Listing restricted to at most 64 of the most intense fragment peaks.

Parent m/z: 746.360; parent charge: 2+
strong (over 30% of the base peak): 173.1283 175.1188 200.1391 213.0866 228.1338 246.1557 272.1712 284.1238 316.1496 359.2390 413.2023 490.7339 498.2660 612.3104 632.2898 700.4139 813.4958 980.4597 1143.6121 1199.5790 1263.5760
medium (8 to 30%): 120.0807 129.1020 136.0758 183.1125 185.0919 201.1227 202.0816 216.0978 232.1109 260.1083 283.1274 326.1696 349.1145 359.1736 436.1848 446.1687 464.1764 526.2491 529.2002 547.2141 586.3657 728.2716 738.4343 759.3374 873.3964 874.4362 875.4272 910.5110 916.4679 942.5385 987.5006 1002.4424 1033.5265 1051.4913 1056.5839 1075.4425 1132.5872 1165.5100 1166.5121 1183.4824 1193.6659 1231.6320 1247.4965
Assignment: SGGM[Oxidation]SNELNNIIAR
ID confidence: fairly high
Modified residues: oxidation on M4 | Formula: C59H102N20O23S | Theoretical neutral mass: 1490.7147 Da | Bonds covered: 10 of 13 | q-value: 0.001 | Neutral mass: 1490.705 Da | Residues the ladder does not order: S1-G3, N10-I11
Ion assignments:
ion	m/z
y1	175.1188
b3	202.0816
y2	246.1557
b4	349.1145
y3	359.2390
y5	586.3657
y6	700.4139
y7	813.4958
y8	942.5385
y9	1056.5839
y10	1143.6121

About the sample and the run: The digestion used trypsin. MS2 fragmentation method: HCD.